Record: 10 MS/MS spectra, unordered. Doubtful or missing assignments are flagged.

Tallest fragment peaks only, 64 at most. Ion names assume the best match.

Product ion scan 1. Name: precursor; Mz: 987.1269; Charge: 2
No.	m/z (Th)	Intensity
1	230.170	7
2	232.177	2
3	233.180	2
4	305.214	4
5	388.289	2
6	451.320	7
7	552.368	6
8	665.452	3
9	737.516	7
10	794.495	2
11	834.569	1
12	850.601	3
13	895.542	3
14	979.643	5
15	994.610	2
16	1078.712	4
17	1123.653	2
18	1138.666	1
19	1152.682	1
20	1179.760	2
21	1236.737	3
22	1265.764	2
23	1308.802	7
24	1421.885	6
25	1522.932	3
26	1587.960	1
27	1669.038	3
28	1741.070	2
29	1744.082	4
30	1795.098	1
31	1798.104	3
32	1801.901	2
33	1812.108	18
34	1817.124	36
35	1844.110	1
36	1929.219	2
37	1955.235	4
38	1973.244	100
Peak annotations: {"intact tag": 305.214, "y1": 451.320, "y2": 552.368, "y3": 665.452, "b1": 737.516, "y4": 794.495, "b2": 850.601, "y5": 895.542, "b3": 979.643, "y6": 994.610, "b4": 1078.712, "y7": 1123.653, "b5": 1179.760, "y8": 1236.737, "b6": 1308.802, "b7": 1421.885, "b8": 1522.932, "prec": 1973.244}
Matches:
1. [TMTpro]-K[TMTpro]LEVTEITK[TMTpro], probability 99%
Precursor mass error: +0.1 ppm; Bond coverage: 8 of 8; Taxon: Python bivittatus

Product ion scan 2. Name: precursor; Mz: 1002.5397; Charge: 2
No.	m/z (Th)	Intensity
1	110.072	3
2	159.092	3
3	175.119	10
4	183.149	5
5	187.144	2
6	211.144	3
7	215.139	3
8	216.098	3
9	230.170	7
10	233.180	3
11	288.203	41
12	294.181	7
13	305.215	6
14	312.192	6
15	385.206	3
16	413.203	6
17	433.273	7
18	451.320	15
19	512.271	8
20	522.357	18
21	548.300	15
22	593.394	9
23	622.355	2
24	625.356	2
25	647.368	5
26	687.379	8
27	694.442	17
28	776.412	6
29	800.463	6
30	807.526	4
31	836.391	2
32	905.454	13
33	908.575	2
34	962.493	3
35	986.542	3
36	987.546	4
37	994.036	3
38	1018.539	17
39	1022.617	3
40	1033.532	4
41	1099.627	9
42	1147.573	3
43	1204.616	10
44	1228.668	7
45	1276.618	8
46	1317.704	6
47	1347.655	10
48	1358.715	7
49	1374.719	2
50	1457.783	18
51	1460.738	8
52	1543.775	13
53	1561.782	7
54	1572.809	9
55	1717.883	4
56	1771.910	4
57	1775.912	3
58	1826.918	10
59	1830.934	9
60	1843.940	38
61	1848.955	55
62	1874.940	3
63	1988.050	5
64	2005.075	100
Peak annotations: {"W immonium": 159.092, "y1": 175.119, "y2": 288.203, "intact tag": 305.215, "b1": 433.273, "b2": 548.300, "b3": 647.368, "y6": 687.379, "b4": 776.412, "y7": 800.463, "b5": 905.454, "y8": 986.542, "prec-NH3^2+": 994.036, "b6": 1018.539, "y9": 1099.627, "b7": 1204.616, "y10": 1228.668, "b8": 1317.704, "b9": 1374.719}
Matches:
1. [TMTpro]-QDVEELWIGLNDLR, probability 99%
Precursor mass error: +0.0 ppm; Bond coverage: 11 of 13; Taxon: Python bivittatus

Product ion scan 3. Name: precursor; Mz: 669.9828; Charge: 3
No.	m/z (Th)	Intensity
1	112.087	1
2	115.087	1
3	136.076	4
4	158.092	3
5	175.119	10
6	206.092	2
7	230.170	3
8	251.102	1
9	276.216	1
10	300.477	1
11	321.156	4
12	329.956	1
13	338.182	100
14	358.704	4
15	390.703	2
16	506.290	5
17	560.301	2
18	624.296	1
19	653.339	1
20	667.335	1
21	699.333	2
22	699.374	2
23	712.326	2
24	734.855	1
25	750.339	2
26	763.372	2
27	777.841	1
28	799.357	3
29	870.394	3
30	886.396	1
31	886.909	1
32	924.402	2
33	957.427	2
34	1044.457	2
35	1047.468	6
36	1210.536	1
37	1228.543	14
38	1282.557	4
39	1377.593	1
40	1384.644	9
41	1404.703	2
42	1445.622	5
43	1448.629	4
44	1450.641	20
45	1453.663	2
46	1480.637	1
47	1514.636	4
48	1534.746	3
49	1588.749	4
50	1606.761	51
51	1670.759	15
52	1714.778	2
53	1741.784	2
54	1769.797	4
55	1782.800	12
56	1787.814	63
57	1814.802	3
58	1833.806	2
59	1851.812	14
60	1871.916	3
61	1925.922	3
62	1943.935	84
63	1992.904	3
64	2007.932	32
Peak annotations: {"R-NH3 immonium": 112.087, "Y immonium": 136.076, "y1-NH3": 158.092, "y1": 175.119, "y2-NH3": 321.156, "y2": 338.182, "b4^2+": 390.703, "b3-CH4SO": 560.301, "b3": 624.296, "b11^2+": 699.333, "y6": 712.326, "b12^2+": 734.855, "y14^2+": 750.339, "b4-NH3": 763.372, "y7": 799.357, "y8": 870.394, "y9": 957.427, "y10": 1044.457, "y12-H2O": 1210.536, "y12": 1228.543, "y13": 1384.644, "b12-CH4SO": 1404.703, "b14-CH4SO": 1606.761, "b14": 1670.759, "prec": 2007.932}
Matches:
1. [TMTpro]-GM[Oxidation]DRPSSSASTASDYR, probability 99%
Precursor mass error: -1.1 ppm; Bond coverage: 12 of 15; Taxon: Python bivittatus

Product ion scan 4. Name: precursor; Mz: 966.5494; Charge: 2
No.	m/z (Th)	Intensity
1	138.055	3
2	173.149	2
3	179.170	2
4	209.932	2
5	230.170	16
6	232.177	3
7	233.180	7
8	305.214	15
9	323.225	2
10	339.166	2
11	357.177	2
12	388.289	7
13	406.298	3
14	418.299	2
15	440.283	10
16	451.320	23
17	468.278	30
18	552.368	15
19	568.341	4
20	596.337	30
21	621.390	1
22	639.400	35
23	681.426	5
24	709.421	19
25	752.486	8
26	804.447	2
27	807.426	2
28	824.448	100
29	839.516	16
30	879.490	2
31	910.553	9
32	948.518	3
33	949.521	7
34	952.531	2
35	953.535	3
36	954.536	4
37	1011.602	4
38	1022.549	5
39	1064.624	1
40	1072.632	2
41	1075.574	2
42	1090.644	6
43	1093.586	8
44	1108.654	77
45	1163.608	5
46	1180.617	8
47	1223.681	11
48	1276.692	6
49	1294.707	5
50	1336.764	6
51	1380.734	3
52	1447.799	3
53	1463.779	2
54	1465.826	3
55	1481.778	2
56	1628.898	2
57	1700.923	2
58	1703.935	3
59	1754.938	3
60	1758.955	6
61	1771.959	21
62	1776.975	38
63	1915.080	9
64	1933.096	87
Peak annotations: {"intact tag": 305.214, "int(QLD)": 357.177, "a1": 440.283, "y1": 451.320, "b1": 468.278, "y2": 552.368, "a2": 568.341, "b2": 596.337, "y3-H2O": 621.390, "y3": 639.400, "a3": 681.426, "b3": 709.421, "y4": 752.486, "b4-NH3": 807.426, "b4": 824.448, "y5": 839.516, "y6": 910.553, "y7": 1011.602, "b6": 1022.549, "b7-H2O": 1075.574, "y8-H2O": 1090.644, "b7": 1093.586, "y8": 1108.654, "b8": 1180.617, "y9": 1223.681, "y10": 1336.764, "b10": 1380.734, "y11-NH3": 1447.799, "b11-H2O": 1463.779, "b11": 1481.778}
Matches:
1. [TMTpro]-YQLDPTASISTK[TMTpro], probability 99%
Precursor mass error: -1.0 ppm; Bond coverage: 11 of 11; Taxon: Python bivittatus

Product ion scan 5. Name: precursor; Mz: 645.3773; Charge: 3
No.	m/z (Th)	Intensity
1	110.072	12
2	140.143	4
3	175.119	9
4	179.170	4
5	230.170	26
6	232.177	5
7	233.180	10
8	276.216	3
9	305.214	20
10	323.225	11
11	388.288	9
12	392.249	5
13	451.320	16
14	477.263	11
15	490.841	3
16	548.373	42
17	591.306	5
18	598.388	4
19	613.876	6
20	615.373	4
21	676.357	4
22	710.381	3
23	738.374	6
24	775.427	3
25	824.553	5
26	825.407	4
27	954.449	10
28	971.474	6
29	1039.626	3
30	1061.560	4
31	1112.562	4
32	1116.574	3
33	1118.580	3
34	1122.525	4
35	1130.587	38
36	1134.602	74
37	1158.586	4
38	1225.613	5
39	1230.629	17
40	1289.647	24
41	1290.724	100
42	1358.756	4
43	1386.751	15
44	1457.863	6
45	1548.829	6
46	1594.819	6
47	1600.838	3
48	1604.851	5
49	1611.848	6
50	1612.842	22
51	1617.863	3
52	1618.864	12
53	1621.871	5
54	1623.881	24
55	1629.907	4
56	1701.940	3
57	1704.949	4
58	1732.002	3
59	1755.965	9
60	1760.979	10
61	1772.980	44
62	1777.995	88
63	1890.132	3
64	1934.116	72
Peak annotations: {"intact tag": 305.214, "y1": 451.320, "b2": 477.263, "y3^2+": 490.841, "y2": 548.373, "b3": 591.306, "a4": 710.381, "b4": 738.374, "b5": 825.407, "b6": 954.449, "a7": 1358.756, "b7": 1386.751, "y7": 1457.863, "prec": 1934.116}
Matches:
1. [TMTpro]-GDNFSEK[TMTpro]PK[TMTpro], probability 90%
Precursor mass error: +0.5 ppm; Bond coverage: 7 of 8; Taxon: Python bivittatus

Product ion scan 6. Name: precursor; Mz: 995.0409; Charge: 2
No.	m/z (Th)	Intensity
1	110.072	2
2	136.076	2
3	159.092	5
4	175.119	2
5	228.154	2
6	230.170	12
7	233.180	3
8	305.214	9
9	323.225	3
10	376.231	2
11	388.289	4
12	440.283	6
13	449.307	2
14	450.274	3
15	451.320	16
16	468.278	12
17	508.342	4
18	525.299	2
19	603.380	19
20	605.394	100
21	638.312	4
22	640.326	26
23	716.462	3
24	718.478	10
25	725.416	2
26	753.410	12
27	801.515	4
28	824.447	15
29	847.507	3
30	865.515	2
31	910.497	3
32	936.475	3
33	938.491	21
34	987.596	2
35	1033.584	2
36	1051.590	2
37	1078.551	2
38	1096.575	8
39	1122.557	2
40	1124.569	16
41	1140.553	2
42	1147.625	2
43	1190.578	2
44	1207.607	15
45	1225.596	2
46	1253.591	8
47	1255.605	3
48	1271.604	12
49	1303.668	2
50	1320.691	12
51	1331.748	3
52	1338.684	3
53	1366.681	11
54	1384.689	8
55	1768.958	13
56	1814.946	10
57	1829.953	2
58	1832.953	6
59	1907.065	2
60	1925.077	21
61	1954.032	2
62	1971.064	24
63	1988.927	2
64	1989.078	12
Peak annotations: {"Y immonium": 136.076, "W immonium": 159.092, "intact tag": 305.214, "a1": 440.283, "y1": 451.320, "b1": 468.278, "y2": 508.342, "b2": 525.299, "y3": 605.394, "b3": 640.326, "y4": 718.478, "a4": 725.416, "b4": 753.410, "y5-CH4SO": 801.515, "b5": 824.447, "y5": 865.515, "a6": 910.497, "b6": 938.491, "y6-CH4SO": 987.596, "y6": 1051.590, "a7": 1096.575, "b7": 1124.569, "b8-CH4SO": 1207.607, "b8-H2O": 1253.591, "b8": 1271.604, "b9-CH4SO": 1320.691, "b9-H2O": 1366.681, "b9": 1384.689, "prec": 1989.078}
Matches:
1. [TMTpro]-YGDLANWM[Oxidation]IPGK[TMTpro], probability 99%
Precursor mass error: -0.7 ppm; Bond coverage: 11 of 11; Taxon: Python bivittatus

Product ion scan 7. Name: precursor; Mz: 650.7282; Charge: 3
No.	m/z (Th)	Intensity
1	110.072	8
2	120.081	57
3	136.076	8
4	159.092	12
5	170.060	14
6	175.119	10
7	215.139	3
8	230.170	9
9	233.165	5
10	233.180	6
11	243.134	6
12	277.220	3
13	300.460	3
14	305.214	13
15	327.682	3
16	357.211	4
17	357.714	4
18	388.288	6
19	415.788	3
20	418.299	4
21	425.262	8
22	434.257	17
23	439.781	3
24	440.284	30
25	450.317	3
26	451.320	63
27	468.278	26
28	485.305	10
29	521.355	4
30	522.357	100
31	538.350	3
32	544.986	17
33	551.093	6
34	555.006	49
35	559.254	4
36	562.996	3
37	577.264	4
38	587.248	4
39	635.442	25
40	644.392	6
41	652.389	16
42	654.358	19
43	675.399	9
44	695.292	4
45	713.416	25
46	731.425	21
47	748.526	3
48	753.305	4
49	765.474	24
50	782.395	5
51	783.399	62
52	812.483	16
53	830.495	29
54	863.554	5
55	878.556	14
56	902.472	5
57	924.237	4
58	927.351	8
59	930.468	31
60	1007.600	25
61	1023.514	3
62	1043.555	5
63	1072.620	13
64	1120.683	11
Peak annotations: {"H immonium": 110.072, "y1": 175.119, "intact tag": 305.214, "y3": 425.262, "b1": 434.257, "y7^2+": 439.781, "y4": 538.350, "b3": 644.392, "y5": 652.389, "b4-H2O": 713.416, "b4": 731.425, "y6": 765.474, "b5-H2O": 812.483, "b5": 830.495, "y7": 878.556, "y8": 1007.600, "b7": 1072.620, "y9": 1120.683}
Matches:
1. [TMTpro]-EPLSVLEILNLIHR, probability 99%
Precursor mass error: -0.3 ppm; Bond coverage: 11 of 13; Taxon: Python bivittatus

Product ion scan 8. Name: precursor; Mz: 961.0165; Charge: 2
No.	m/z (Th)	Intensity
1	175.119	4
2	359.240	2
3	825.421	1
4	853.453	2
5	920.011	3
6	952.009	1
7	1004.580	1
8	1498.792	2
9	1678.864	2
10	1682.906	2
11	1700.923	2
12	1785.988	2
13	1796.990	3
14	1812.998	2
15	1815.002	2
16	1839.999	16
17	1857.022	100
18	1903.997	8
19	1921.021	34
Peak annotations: {"y1": 175.119, "y3": 359.240, "y9-CH4SO": 853.453, "prec-H2O^2+": 952.009, "b7": 1004.580, "b13-CH4SO": 1498.792, "b15-CH4SO": 1682.906, "prec": 1921.021}
Matches:
1. [TMTpro]-SIGTANRPM[Oxidation]GAGEALR, probability 60%
2. another sequence or form, probability 40%

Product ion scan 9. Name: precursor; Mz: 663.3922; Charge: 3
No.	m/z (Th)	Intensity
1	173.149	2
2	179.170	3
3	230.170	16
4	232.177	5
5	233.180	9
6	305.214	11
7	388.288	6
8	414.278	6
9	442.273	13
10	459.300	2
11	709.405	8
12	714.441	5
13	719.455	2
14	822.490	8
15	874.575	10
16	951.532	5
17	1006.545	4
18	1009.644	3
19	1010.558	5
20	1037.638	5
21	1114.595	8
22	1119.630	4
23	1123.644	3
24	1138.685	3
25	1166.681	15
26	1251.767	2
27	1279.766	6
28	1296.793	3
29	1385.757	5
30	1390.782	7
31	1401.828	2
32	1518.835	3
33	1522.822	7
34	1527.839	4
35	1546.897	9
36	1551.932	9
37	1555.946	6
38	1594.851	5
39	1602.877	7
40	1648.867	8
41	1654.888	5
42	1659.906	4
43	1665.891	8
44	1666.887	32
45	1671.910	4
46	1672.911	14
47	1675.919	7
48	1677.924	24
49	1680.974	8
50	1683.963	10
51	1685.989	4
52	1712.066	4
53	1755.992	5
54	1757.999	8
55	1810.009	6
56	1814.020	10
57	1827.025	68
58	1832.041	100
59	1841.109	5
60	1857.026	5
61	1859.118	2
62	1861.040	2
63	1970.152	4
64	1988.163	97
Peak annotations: {"intact tag": 305.214, "a1": 414.278, "b1": 442.273, "y3": 709.405, "y4": 822.490, "b2": 874.575, "y5": 951.532, "a3": 1009.644, "b3": 1037.638, "y6": 1114.595, "a4": 1138.685, "b4": 1166.681, "a5": 1251.767, "b5": 1279.766, "y7": 1546.897, "b6": 1712.066, "b7": 1841.109, "prec": 1988.163}
Matches:
1. [TMTpro]-HK[TMTpro]YELK[TMTpro]EE, probability 99%
Precursor mass error: -0.6 ppm; Bond coverage: 7 of 7; Taxon: Python bivittatus

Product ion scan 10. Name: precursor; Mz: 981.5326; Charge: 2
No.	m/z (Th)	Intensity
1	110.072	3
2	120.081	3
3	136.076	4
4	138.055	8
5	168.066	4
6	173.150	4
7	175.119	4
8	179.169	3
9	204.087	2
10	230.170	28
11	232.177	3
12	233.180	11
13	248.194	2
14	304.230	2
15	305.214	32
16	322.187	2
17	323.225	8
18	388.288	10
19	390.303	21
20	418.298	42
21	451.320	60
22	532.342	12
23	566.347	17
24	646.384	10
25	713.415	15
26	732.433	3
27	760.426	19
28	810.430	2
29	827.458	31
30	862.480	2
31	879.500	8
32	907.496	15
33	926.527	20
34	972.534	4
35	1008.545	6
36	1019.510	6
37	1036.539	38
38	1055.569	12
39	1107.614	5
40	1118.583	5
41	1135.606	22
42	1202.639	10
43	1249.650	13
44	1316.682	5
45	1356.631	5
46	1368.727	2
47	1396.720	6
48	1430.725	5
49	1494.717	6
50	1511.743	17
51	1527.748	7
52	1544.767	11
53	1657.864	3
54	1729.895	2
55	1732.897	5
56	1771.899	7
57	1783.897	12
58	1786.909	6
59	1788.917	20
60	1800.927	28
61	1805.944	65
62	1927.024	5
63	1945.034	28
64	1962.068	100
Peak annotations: {"F immonium": 120.081, "intact tag": 305.214, "a1": 390.303, "b1": 418.298, "y1": 451.320, "b2": 532.342, "y2": 566.347, "b3": 646.384, "y3": 713.415, "a4": 732.433, "b4": 760.426, "y4-NH3": 810.430, "y4": 827.458, "a5": 879.500, "b5": 907.496, "y5": 926.527, "prec-H2O^2+": 972.534, "a6": 1008.545, "b6-NH3": 1019.510, "b6": 1036.539, "y6": 1055.569, "a7": 1107.614, "b7-NH3": 1118.583, "b7": 1135.606, "y7": 1202.639, "b8": 1249.650, "y8": 1316.682, "a9": 1368.727, "b9": 1396.720, "y9": 1430.725, "b10-NH3": 1494.717, "b10": 1511.743, "y10-NH3": 1527.748, "y10": 1544.767, "prec": 1962.068}
Matches:
1. [TMTpro]-INNNFEVNFDK[TMTpro], probability 99%
Precursor mass error: +0.1 ppm; Bond coverage: 10 of 10; Taxon: Python bivittatus

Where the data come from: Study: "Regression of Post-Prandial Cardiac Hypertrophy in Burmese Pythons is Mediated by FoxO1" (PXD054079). The sample material stems from Python bivittatus. Peptides were produced with trypsin as the protease. Mass spectrometer: Q Exactive HF-X. Processing: isotope clusters collapsed and converted to charge 1; other peaks left as measured.